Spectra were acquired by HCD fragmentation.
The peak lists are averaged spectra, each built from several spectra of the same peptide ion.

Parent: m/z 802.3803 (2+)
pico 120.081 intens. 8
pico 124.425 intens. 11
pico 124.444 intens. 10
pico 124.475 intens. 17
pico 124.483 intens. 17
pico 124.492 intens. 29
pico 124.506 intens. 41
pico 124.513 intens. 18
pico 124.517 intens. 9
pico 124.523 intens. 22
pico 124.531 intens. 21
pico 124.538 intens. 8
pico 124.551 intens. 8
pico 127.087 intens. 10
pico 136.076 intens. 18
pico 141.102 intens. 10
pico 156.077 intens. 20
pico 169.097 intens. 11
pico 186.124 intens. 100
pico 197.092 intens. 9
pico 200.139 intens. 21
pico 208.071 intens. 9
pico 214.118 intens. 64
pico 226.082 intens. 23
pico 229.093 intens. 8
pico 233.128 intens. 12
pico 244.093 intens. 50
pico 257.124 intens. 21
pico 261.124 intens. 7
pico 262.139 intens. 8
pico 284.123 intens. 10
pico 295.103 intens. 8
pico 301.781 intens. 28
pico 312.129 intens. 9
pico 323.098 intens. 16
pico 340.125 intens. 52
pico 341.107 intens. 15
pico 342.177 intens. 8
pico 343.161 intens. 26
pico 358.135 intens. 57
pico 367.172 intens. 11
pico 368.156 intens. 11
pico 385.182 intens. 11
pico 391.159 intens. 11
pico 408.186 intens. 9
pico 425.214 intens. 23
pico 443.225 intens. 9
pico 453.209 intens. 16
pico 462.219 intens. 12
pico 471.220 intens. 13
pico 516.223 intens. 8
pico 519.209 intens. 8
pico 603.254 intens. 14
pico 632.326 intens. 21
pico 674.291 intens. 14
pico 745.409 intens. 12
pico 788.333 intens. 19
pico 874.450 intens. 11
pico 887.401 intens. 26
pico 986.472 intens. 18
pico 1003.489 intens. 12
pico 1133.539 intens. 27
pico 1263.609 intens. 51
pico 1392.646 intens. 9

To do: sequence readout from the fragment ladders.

Taking the precursor at m/z 802.3803 with its charge of 2+, we get a neutral mass of 1602.746 Da.

From the C-terminus, the y series, with water plus one proton (19.018) as its origin:
y1 156.077: +137.059 = H
y2 257.124: +101.047 = T
y3 385.182: +128.058 = Q
y4 516.223: +131.041 = M
y5 603.254: +87.031 = S
y6 674.291: +71.037 = A
y7 788.333: +114.042 = N
y8 887.401: +99.068 = V
y9 986.472: +99.071 = V
y10 1133.539: +147.067 = F
End of the y ladder to MH+: 470.21 = a gap of unknown composition

b ions, from the N-terminus, starting at a proton (1.007):
b2 244.093: +243.086 = a gap that fits D + Q, or E + N, or G + W (order open)
b3 358.135: +114.042 = N
b4 471.220: +113.085 = L/I

These singly charged ions give only part of the sequence: {243.086}NLFVVNASMQTH. Any L could be I.

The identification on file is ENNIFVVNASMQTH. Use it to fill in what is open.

EN accounts for the 243.086 gap (calc. 243.086).
Total: 1602.746 Da calculated, 1602.746 Da from the precursor.

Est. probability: 99%
Ions assigned:
- 358.135: b3
- 340.125: b3-18
- 244.093: b2
- 1133.539: y10
- 887.401: y8
- 226.082: b2-18
- 257.124: y2
- 156.077: y1
- 788.333: y7
- 986.472: y9
- 453.209: b4-18
- 341.107: b3-17
- 603.254: y5
- 674.291: y6
- 471.220: b4
- 368.156: y3-17
- 385.182: y3
- 367.172: y3-18
- 443.225: a4
- 342.177: internal-NNI
- 120.081: imm. F
- 516.223: y4